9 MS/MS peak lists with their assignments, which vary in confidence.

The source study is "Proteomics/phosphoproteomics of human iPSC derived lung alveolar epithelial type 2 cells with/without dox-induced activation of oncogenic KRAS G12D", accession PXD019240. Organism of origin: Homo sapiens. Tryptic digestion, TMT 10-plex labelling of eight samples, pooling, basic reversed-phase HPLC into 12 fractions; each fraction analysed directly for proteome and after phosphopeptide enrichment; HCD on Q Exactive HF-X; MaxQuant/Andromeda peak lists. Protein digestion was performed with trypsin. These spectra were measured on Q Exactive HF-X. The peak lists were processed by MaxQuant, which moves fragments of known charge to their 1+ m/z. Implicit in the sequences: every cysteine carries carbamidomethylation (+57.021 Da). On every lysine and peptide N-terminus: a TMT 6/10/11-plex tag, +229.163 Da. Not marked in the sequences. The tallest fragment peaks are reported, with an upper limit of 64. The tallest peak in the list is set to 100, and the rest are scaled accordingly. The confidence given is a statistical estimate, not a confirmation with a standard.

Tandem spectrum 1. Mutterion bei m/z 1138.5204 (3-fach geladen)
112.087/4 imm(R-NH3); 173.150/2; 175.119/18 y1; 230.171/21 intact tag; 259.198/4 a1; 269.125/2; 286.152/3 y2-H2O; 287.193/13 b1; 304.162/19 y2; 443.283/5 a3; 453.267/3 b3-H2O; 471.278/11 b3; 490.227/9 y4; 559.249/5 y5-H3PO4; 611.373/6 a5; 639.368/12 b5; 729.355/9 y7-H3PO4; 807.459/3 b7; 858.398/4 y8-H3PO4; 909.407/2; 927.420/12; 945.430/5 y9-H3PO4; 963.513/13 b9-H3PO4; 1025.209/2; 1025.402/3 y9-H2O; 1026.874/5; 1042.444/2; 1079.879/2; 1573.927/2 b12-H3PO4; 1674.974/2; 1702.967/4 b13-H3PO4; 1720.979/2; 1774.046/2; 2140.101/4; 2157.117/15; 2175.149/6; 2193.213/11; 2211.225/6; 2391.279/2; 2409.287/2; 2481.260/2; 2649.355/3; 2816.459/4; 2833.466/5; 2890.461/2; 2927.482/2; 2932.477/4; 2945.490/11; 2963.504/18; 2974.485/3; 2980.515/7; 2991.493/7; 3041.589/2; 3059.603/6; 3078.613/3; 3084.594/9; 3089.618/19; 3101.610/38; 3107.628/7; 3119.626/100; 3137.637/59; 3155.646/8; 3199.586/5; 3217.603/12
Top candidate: GPSPAPASS[Phospho]PKREVLY[Phospho]DSEGLS[Phospho]GEER
Confidence: 0.55
Close rivals: GPSPAPAS[Phospho]SPKREVLY[Phospho]DSEGLS[Phospho]GEER 0.20; GPSPAPASS[Phospho]PKREVLYDS[Phospho]EGLS[Phospho]GEER 0.15; GPSPAPAS[Phospho]SPKREVLYDS[Phospho]EGLS[Phospho]GEER 0.05
The fragments leave the site open.
From protein: Splicing factor, arginine/serine-rich 19 (SCAF1, Q9H7N4)

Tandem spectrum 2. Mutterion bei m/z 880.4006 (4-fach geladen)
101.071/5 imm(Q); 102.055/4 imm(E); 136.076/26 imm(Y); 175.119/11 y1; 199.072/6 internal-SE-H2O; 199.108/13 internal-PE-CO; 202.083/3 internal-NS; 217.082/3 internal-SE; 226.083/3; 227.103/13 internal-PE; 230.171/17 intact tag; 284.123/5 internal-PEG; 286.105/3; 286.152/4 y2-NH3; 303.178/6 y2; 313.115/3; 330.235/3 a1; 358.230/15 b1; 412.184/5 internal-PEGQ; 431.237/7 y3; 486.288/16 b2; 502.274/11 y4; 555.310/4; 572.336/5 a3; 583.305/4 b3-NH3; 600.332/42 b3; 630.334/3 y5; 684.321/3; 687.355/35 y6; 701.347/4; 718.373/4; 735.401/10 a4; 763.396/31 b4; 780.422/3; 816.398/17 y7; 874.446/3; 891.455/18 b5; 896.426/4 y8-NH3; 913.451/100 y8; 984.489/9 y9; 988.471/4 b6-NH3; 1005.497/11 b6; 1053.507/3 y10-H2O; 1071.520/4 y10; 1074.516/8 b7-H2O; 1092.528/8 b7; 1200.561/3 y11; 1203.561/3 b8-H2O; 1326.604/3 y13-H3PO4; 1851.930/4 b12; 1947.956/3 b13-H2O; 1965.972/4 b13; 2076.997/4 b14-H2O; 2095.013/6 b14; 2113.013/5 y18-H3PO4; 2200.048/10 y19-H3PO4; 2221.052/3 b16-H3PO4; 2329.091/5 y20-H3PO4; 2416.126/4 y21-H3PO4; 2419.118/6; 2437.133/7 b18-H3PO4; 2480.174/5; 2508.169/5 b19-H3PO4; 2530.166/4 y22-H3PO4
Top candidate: QQNYQNSESGEKNEGS[Phospho]ESAPEGQAQQR
Confidence: 0.95
Close rivals: nothing close
Modified residues: phosphorylation on S16; Share of listed intensity explained: 93%; From protein: Y-box-binding protein 1 (YBX1, P67809); Specificity: one end was not made by the enzyme

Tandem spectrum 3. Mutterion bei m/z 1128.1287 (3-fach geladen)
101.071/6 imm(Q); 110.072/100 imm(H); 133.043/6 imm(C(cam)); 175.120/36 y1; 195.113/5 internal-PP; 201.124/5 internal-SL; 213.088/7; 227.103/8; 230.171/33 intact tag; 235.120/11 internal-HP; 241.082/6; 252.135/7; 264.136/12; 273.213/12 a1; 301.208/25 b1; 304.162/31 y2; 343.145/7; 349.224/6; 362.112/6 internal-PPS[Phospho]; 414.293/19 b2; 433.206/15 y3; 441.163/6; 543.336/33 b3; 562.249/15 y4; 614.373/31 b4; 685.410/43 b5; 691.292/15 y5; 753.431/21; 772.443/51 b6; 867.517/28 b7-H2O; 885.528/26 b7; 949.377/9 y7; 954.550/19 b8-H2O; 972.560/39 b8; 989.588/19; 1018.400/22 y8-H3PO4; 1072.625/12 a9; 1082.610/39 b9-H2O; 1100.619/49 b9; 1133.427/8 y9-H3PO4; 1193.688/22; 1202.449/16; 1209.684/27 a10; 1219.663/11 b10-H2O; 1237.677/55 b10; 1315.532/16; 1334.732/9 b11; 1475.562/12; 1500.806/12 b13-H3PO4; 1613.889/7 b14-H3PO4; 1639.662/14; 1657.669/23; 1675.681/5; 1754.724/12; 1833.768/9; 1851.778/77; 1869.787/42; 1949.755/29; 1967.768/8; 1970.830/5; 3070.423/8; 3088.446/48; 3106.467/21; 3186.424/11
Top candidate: ALEAASLSQHPPS[Phospho]LCIS[Phospho]DS[Phospho]EEEEEER
Confidence: 0.95
Close rivals: nothing close
Modified residues: phosphorylation on S13, phosphorylation on S17 and phosphorylation on S19; Share of listed intensity explained: 65%; From protein: Ribosomal RNA-processing protein 8 (RRP8, O43159)

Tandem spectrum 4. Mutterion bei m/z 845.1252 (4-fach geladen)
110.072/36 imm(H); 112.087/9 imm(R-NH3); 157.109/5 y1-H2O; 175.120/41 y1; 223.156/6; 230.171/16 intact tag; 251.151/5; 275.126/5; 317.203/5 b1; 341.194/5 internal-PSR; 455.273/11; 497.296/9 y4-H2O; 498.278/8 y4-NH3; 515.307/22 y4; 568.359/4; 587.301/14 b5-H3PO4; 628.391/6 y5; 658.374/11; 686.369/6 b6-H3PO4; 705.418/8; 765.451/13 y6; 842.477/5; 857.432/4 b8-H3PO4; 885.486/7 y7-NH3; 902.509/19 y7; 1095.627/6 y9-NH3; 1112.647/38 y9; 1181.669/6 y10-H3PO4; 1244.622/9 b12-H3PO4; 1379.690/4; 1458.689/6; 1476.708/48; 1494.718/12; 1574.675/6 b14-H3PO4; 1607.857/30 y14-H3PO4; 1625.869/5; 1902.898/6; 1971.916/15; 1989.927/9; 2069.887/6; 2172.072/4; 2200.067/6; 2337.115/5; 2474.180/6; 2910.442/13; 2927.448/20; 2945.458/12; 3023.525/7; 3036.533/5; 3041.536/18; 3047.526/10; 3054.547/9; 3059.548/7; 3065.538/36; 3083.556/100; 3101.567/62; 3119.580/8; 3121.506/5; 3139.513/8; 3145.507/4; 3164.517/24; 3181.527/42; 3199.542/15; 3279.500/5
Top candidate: SGSGS[Phospho]VGNGSSRYS[Phospho]PSQNS[Phospho]PIHHIPSRR
Confidence: 0.35
Close rivals: SGS[Phospho]GSVGNGSSRYS[Phospho]PSQNS[Phospho]PIHHIPSRR 0.25; something unlisted 0.40
The fragments leave the site open.

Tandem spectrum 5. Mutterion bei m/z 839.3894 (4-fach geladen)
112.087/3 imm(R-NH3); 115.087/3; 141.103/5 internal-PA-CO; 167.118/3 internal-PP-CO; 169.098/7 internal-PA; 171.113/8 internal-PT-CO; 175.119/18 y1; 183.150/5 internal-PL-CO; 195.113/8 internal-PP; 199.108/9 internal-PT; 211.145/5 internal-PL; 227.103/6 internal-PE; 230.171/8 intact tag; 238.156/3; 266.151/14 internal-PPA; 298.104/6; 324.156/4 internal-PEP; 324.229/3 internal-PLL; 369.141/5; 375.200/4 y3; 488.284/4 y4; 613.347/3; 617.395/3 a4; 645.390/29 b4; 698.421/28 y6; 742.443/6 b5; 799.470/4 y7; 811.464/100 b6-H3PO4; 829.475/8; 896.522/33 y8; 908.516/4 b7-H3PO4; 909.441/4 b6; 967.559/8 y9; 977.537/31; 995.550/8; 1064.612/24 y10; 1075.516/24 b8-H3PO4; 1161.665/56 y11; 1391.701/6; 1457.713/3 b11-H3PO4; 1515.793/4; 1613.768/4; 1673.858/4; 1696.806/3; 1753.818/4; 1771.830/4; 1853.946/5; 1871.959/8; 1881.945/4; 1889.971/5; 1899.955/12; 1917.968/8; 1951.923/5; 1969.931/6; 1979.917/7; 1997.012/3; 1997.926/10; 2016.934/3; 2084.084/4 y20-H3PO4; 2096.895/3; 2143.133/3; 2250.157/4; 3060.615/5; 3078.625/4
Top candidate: SATRPS[Phospho]PS[Phospho]PERS[Phospho]STGPEPPAPTPLLAER
Confidence: 0.35
Close rivals: SATRPS[Phospho]PS[Phospho]PERSS[Phospho]TGPEPPAPTPLLAER 0.35; SATRPS[Phospho]PS[Phospho]PERSST[Phospho]GPEPPAPTPLLAER 0.20
The fragments leave the site open.
From protein: Serine/arginine repetitive matrix protein 2 (SRRM2, Q9UQ35)

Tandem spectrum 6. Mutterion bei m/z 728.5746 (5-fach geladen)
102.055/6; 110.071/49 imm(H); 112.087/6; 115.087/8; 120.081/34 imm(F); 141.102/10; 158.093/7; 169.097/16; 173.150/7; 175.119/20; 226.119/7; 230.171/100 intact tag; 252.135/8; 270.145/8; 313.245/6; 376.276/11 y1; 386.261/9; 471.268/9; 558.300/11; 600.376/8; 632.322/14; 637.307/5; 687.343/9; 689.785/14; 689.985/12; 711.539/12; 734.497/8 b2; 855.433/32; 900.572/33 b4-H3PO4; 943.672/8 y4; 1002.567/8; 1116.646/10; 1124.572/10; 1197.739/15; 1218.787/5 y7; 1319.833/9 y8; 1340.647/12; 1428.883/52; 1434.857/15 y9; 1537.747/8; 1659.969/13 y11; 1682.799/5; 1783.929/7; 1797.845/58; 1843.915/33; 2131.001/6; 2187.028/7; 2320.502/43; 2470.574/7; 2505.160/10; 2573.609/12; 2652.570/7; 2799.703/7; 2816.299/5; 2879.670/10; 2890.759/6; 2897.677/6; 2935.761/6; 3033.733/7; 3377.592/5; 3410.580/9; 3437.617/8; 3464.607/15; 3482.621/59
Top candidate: KFPS[Phospho]PPHSSN[Deamidated]GHS[Phospho]PQDTSTSPIKK
Confidence: 0.70
Close rivals: KFPS[Phospho]PPHSSNGHS[Phospho]PQDTSTSPIKK at M+1 0.10; something unlisted 0.20
The 1 Da shift has two readings: isotope or deamidation.

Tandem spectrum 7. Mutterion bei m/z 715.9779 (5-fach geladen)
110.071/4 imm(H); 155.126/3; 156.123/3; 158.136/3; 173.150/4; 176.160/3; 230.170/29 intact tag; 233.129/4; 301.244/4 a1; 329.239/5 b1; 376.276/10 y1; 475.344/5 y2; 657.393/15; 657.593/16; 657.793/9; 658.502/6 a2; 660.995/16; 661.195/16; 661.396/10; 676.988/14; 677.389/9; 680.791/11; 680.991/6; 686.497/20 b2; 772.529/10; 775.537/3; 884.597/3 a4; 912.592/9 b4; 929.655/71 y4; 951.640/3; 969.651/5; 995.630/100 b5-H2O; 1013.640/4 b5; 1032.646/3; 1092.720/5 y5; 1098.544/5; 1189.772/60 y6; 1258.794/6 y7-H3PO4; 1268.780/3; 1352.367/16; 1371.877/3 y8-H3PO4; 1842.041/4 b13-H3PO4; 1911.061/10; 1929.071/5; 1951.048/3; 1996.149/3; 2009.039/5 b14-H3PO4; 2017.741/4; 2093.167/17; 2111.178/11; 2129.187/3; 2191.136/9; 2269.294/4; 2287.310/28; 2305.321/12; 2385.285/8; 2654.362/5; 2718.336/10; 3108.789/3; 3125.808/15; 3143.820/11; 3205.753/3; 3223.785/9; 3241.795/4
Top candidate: VKPETPPRQSHS[Phospho]GS[Phospho]IS[Phospho]PYPKVK
Confidence: 0.35
Close rivals: VKPETPPRQS[Phospho]HSGS[Phospho]IS[Phospho]PYPKVK 0.30; VKPET[Phospho]PPRQSHSGS[Phospho]IS[Phospho]PYPKVK 0.15; VKPETPPRQS[Phospho]HS[Phospho]GSIS[Phospho]PYPKVK 0.05
The fragments leave the site open.
From protein: Serine/arginine repetitive matrix protein 2 (SRRM2, Q9UQ35)

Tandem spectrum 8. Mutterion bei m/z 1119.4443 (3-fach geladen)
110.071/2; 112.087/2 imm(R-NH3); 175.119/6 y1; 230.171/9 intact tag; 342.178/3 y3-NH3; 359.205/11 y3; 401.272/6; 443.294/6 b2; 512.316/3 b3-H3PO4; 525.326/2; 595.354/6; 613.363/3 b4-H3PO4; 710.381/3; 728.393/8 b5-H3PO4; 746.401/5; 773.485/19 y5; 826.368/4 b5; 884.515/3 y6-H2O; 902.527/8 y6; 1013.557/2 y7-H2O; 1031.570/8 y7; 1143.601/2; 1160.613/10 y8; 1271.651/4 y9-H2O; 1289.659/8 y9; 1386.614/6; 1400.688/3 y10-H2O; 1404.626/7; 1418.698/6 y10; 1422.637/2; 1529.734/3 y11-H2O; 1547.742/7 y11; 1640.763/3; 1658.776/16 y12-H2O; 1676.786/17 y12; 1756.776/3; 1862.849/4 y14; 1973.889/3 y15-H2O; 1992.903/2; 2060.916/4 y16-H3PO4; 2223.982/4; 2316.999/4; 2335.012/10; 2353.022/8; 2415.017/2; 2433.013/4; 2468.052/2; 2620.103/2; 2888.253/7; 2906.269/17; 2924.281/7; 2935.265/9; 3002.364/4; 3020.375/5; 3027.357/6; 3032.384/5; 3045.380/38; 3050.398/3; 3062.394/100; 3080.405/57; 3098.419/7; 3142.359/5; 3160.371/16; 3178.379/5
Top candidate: GRS[Phospho]TDEY[Phospho]S[Phospho]EADEEEEEEEGKPSR
Confidence: 0.75
Close rivals: GRST[Phospho]DEY[Phospho]S[Phospho]EADEEEEEEEGKPSR 0.15
The fragments leave the site open.
From protein: Remodeling and spacing factor 1 (RSF1, Q96T23)

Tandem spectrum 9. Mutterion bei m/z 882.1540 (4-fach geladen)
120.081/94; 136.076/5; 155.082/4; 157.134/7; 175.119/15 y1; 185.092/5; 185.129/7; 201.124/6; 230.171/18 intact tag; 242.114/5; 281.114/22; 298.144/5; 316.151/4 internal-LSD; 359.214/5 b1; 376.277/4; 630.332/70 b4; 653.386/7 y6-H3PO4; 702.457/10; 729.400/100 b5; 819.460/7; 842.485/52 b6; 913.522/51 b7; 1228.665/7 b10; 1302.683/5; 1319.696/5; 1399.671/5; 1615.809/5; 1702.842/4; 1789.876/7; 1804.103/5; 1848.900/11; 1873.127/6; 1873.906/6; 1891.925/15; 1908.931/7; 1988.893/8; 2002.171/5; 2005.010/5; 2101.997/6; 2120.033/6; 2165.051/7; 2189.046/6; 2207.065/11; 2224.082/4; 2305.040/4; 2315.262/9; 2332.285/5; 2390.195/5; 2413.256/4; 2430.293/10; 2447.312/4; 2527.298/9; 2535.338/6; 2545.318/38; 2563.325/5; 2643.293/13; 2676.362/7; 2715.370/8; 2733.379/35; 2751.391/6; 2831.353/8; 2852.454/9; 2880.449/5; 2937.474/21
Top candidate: EVGDVIALSDITS[Phospho]SGAADRSQEPS[Phospho]PVGS[Phospho]RR
Confidence: 0.15
Close rivals: EVGDVIALSDITSSGAADRS[Phospho]QEPS[Phospho]PVGS[Phospho]RR 0.15; EVGDVIALSDITSS[Phospho]GAADRSQEPS[Phospho]PVGS[Phospho]RR 0.10; EVGDVIALSDIT[Phospho]SSGAADRSQEPS[Phospho]PVGS[Phospho]RR 0.10; something unlisted 0.50
The fragments leave the site open.